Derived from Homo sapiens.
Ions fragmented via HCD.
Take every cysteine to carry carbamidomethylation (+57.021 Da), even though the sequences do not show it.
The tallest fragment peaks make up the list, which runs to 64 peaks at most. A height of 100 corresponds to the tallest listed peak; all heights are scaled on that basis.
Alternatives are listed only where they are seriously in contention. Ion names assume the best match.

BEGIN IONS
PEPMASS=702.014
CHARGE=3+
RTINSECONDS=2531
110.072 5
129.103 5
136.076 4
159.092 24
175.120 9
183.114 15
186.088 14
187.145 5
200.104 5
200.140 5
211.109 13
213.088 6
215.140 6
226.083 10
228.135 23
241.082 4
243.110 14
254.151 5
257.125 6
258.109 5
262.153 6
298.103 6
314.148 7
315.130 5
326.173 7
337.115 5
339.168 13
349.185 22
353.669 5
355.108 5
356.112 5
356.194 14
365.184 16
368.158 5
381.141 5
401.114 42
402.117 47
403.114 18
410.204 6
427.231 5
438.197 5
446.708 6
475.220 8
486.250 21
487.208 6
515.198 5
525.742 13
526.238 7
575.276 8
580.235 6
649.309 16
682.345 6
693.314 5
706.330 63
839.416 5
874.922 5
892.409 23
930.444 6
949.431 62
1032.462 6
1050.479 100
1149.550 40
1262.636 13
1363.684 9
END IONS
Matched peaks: y1 +R (175.12) | y2 +S (262.15) | y3 +S (349.19) | y5 +YH (649.31) | y6 +G (706.33) | y6^2 (353.67) | y7 +W (892.41) | y7^2 (446.71) | y8 +G (949.43) | y8^2 (475.22) | y9 +T (1050.48) | y9^2 (525.74) | y10 +V (1149.55) | y10^2 (575.28) | y11 +L (1262.64) | y12 +T (1363.68) | y12^2 (682.35) | y16^2 (874.92) | b2 +LN (228.14) | b3 +Q (356.19) | b4 +A (427.23) | y7-NH3^2 (438.20) | y9-H2O (1032.46) | y17-NH3^2 (930.44) | b2-NH3 (211.11) | b3-NH3 (339.17) | b4-NH3 (410.20) | a2 (200.14) | GQ internal (186.09) | TL-CO internal (187.15) | QA internal (200.10) | TL internal (215.14) | NQ internal (243.11) | QAG internal (257.13) | QE internal (258.11) | NQA internal (314.15) | GQE internal (315.13) | imm H (110.07) | imm Y (136.08) | imm W (159.09)
Peptide: LNQAGQETLVTGWGYHSSR 0.99
Modifications: none; Molecular formula: C91H138N28O30; Calculated monoisotopic mass: 2103.0134 Da; Intensity explained: 70%; Bond coverage: 14 of 18; Observed mass: 2103.020 Da; Order not fixed by the main ion series: L1-N2, G5-E7, Y15-H16